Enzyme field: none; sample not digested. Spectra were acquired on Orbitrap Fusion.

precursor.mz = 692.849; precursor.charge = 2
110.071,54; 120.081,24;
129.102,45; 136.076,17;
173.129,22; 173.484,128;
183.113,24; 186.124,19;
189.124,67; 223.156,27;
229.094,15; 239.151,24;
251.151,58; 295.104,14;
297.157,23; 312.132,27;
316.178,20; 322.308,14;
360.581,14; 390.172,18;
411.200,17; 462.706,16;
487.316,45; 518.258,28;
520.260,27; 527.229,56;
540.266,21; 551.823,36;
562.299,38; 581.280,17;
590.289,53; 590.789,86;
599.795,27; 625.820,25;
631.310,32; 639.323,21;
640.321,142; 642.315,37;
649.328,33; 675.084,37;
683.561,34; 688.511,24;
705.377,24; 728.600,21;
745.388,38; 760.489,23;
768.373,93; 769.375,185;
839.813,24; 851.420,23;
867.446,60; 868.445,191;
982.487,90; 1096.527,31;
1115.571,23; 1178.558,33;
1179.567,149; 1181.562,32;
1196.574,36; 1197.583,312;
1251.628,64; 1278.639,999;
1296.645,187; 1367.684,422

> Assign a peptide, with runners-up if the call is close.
{"HLM[Oxidation]EIQVNGGTVA": "99%"}

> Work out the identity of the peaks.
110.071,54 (imm H); 120.081,24 (n/a);
129.102,45 (n/a); 136.076,17 (n/a);
173.129,22 (n/a); 173.484,128 (n/a);
183.113,24 (n/a); 186.124,19 (n/a);
189.124,67 (y2); 223.156,27 (a2);
229.094,15 (internal NGG); 239.151,24 (n/a);
251.151,58 (b2); 295.104,14 (n/a);
297.157,23 (n/a); 312.132,27 (n/a);
316.178,20 (n/a); 322.308,14 (n/a);
360.581,14 (n/a); 390.172,18 (internal LM[Oxidation]E);
411.200,17 (n/a); 462.706,16 (n/a);
487.316,45 (n/a); 518.258,28 (y6);
520.260,27 (n/a); 527.229,56 (b4);
540.266,21 (n/a); 551.823,36 (n/a);
562.299,38 (n/a); 581.280,17 (n/a);
590.289,53 (n/a); 590.789,86 (n/a);
599.795,27 (n/a); 625.820,25 (n/a);
631.310,32 (n/a); 639.323,21 (b12-H2O++);
640.321,142 (b5); 642.315,37 (n/a);
649.328,33 (n/a); 675.084,37 (n/a);
683.561,34 (n/a); 688.511,24 (n/a);
705.377,24 (n/a); 728.600,21 (n/a);
745.388,38 (y8); 760.489,23 (n/a);
768.373,93 (b6); 769.375,185 (n/a);
839.813,24 (n/a); 851.420,23 (n/a);
867.446,60 (b7); 868.445,191 (n/a);
982.487,90 (n/a); 1096.527,31 (n/a);
1115.571,23 (n/a); 1178.558,33 (b11-H2O);
1179.567,149 (b11-NH3); 1181.562,32 (n/a);
1196.574,36 (b11); 1197.583,312 (n/a);
1251.628,64 (n/a); 1278.639,999 (n/a);
1296.645,187 (n/a); 1367.684,422 (n/a)

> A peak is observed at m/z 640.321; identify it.
m/z 640.321, ion b5, the first 5 residues (HLMEI), charge 1+.

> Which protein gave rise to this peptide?
Large ribosomal subunit protein uL3 (RPL3, P39023), residues 179 to 191.

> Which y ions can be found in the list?
y2, y6 and y8.

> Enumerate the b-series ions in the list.
b2, b4, b5, b6, b7 and b11.